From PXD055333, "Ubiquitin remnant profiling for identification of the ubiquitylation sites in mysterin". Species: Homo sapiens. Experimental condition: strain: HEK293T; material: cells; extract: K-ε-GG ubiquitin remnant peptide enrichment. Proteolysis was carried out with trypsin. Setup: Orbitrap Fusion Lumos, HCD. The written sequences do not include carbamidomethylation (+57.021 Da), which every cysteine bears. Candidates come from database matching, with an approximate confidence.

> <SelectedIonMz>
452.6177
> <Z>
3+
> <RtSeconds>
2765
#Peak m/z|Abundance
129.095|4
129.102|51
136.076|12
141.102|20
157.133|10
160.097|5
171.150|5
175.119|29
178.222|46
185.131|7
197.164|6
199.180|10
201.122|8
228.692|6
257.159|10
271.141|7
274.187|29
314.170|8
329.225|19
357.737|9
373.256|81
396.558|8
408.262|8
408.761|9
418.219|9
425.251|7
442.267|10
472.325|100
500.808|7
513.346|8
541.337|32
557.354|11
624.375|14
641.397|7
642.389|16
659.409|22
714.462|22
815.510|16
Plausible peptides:
#1 KLAEVTK[GG]VVVR (very high)
Modified residues: a diglycine remnant of ubiquitin on K7
Formula: C60H110N18O17
Backbone bonds with an ion: 7 of 10
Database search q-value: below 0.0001
Source protein: Ribonucleoside-diphosphate reductase large subunit (RRM1, P23921)
Explained peaks: 175.119 (y1); 274.187 (y2); 373.256 (y3); 472.325 (y4); 714.462 (y5); 357.737 (y5++); 815.510 (y6); 408.262 (y6++); 442.267 (b4); 541.337 (b5); 642.389 (b6); 257.159 (y2-NH3); 624.375 (b6-H2O); 157.133 (internal LA-CO); 185.131 (internal LA); 201.122 (internal VT); 314.170 (internal LAE)